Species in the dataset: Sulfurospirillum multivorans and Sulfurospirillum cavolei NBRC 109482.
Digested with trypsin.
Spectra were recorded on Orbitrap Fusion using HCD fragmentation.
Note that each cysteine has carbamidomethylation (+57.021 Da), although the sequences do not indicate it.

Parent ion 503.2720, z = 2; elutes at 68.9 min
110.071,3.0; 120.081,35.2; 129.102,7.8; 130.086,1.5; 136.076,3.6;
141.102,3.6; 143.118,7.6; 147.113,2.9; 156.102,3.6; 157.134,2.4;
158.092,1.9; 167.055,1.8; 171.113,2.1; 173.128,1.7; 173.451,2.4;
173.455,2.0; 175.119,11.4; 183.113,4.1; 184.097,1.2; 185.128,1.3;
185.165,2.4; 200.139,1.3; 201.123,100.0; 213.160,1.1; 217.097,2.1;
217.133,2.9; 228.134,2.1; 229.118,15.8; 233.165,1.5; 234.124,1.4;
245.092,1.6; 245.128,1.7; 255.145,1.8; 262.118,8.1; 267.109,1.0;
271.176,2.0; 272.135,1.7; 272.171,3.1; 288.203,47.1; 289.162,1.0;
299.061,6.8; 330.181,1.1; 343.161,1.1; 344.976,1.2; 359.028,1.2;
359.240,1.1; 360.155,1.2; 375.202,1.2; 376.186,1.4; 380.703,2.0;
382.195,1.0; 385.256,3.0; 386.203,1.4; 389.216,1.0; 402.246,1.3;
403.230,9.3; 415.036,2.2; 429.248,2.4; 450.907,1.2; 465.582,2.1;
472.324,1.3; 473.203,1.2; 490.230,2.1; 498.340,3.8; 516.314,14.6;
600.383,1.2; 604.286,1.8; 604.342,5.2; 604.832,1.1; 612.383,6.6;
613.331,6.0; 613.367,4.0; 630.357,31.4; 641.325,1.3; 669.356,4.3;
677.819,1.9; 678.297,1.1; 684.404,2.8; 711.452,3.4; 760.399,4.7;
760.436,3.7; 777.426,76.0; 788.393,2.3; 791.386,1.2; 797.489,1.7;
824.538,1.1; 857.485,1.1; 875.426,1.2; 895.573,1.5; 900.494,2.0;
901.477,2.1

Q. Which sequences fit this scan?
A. DIFNLDLR - 99%

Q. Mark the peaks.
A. 120.081 immonium F | 158.092 y1-NH3 | 175.119 y1 | 200.139 int. NL-CO | 201.123 a2 | 228.134 int. NL | 229.118 b2 | 234.124 int. FN-CO | 262.118 int. FN | 271.176 y2-NH3 | 288.203 y2 | 343.161 int. NLD | 375.202 int. IFN | 376.186 b3 | 380.703 y6-NH3^2 | 386.203 y3-NH3 | 389.216 y6^2 | 403.230 y3 | 473.203 b4-NH3 | 490.230 b4 | 516.314 y4 | 613.331 y5-NH3 | 630.357 y5 | 760.399 y6-NH3 | 777.426 y6

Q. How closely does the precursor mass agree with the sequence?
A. That is an error of +0.3 ppm, since the calculated m/z is 503.2718.

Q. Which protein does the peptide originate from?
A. DNA repair protein RadA (radA, A0A2D3WCG0, Sulfurospirillum cavolei), residues 403 to 410 (not unique: other genes encoding it, 1).

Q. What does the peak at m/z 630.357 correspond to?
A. The ion y5 gives the peak at m/z 630.357; it corresponds to the last 5 residues (NLDLR), charge 1+.